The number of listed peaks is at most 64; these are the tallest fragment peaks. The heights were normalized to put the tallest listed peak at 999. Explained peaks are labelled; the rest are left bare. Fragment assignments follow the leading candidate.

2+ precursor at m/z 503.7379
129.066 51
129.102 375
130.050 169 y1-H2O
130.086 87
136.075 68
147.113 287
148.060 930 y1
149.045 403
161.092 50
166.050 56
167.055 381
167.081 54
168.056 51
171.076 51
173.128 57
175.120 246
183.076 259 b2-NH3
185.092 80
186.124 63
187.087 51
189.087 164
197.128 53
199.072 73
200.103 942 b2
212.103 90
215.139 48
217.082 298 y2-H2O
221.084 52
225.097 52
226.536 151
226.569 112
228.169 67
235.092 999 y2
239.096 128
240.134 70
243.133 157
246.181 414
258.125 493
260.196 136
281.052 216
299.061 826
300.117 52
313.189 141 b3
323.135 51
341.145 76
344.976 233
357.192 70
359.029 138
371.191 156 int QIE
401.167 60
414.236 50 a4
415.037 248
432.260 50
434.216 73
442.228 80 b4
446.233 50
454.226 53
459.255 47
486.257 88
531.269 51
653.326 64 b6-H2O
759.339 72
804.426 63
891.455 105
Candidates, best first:
* AQIEQTTSE (very strong)
PTMs: none
Elemental formula: C40H67N11O19
Monoisotopic mass: 1005.4615 Da
Intensity explained: 36%
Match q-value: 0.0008
Source protein: Chaperonin GroEL (groL, A0ABX5QTC8)
Residues: 349-357
Organism: Fervidobacterium changbaicum
Neutral mass: 1005.461 Da
Peptide ends: one end was not made by the enzyme

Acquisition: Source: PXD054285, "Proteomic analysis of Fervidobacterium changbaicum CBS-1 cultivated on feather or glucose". Biological source: Fervidobacterium changbaicum. Sample conditions: strain: CBS-1; genome: CP026721. Protein cleavage by trypsin. Instrument for these spectra: Orbitrap Exploris 480.